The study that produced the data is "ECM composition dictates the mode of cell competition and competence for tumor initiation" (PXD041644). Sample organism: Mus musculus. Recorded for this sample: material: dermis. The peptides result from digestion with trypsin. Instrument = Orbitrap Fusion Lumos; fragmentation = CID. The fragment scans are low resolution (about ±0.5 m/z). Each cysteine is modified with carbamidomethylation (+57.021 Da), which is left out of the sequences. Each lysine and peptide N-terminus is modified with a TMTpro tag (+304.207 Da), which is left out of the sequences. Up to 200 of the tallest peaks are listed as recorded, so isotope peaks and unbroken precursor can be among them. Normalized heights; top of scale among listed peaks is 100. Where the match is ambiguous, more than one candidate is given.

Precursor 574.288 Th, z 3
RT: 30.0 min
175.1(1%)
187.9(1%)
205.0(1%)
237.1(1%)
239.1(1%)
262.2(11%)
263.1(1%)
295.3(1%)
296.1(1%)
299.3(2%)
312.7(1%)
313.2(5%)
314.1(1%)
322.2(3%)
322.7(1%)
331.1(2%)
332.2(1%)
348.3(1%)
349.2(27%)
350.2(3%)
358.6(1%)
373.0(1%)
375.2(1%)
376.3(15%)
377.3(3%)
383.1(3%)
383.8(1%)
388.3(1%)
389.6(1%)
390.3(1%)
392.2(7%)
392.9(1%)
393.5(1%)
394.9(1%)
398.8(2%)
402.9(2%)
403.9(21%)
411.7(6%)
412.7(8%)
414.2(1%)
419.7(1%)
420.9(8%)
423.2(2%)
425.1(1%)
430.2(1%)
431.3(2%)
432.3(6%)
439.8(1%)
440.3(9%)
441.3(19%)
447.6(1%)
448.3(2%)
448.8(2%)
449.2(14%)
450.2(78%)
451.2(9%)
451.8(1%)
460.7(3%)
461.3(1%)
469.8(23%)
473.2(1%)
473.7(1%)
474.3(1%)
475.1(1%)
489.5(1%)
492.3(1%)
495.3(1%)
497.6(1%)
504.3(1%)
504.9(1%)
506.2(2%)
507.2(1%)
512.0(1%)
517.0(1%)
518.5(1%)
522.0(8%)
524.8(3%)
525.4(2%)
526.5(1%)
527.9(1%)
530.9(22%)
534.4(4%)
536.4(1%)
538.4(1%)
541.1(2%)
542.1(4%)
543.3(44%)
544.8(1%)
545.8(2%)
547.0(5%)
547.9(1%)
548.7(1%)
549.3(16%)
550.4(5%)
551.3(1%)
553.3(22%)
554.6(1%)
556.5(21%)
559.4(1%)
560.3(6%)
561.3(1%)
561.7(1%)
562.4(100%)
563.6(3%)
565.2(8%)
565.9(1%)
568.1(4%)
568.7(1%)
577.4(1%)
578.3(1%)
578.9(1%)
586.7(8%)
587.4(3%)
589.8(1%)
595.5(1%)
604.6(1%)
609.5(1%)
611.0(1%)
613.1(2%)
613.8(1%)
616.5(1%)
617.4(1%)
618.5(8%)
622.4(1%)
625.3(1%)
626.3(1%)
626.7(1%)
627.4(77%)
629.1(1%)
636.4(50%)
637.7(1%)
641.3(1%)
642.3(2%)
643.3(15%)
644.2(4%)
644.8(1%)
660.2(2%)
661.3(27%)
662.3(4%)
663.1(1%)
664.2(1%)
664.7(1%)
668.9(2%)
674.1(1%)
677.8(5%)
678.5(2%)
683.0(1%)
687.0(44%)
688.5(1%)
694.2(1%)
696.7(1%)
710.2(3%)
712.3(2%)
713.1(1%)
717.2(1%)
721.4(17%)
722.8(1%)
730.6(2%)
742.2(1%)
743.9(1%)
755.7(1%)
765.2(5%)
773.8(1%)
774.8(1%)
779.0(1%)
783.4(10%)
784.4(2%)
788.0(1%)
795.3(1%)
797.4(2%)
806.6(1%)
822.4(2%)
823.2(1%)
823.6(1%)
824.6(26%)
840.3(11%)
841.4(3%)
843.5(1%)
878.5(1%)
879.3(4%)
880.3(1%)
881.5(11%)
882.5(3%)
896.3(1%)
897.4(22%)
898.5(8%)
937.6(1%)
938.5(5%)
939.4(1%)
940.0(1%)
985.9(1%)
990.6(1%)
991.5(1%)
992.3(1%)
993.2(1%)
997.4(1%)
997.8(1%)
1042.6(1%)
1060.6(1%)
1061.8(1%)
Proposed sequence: APSTYGGM(+15.99)SVTSSR
Assignment confidence: high, 99%
Share of listed intensity explained: 61%
Bonds covered: 11 of 13
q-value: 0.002
Source protein: Keratin, type I cytoskeletal 14 (Krt14, Q61781)
Observed mass: 1719.842 Da
Residues whose order the peaks leave open: P2-S3, S13-R14
Assigned peaks: y2 at 262.2, y3 at 349.2, y4 at 450.2, y5 at 549.3, y7 at 783.4, y7++ at 392.2, y8 at 840.3, y8++ at 420.9, y9 at 897.4, y9++ at 449.2, y10++ at 530.9, b1 at 376.3, b3 at 560.3, b4 at 661.3, b6 at 881.5, b7 at 938.5, b7++ at 469.8, b8++ at 543.3, b9++ at 586.7, b11++ at 687.0, b12++ at 730.6, y4-H2O at 432.3, y8-H2O++ at 411.7, y9-H2O++ at 440.3, b4-H2O at 643.3, b7-H2O++ at 460.7, b8-H2O++ at 534.4, b10-H2O++ at 627.4, b11-H2O++ at 677.8, b12-H2O++ at 721.4, b10++ or y6 at 636.4, y3 iso1 at 350.2, b1 iso1 at 377.3, y4 iso1 at 451.2, y5 iso1 at 550.4, b3 iso1 at 561.3, b4-H2O iso1 at 644.2, b4 iso1 at 662.3, y7 iso1 at 784.4, y8 iso1 at 841.4, b6 iso1 at 882.5, y9 iso1 at 898.5, b7 iso1 at 939.4